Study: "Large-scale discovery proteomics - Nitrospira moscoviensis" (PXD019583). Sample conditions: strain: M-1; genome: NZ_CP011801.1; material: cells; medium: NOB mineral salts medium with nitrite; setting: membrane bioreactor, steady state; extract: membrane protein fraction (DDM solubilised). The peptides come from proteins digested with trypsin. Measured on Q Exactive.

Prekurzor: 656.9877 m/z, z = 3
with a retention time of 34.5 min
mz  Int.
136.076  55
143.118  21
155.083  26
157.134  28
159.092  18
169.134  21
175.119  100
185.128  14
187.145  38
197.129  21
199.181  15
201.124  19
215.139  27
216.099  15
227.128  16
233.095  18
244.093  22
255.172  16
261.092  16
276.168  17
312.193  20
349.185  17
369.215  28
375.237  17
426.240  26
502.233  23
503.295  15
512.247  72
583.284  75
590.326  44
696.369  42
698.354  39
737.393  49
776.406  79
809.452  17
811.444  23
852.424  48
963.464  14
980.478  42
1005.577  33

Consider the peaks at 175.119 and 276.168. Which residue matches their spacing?
With a residue mass of 101.048, threonine (T) matches the gap of 101.049.

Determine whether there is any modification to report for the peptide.
No, nothing to report.

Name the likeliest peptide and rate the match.
* METSQADLLQDFSQVTR - confident, 99%

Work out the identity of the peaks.
y1 175.12
a2 233.10
b2 261.09
y2 276.17
y3 375.24
y4 503.30
y5 590.33
y6 737.39
y7 852.42
y8-NH3 963.46
y8 980.48

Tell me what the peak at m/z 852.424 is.
You are looking at y7 at m/z 852.424, which corresponds to the last 7 residues (DFSQVTR), charge 1+.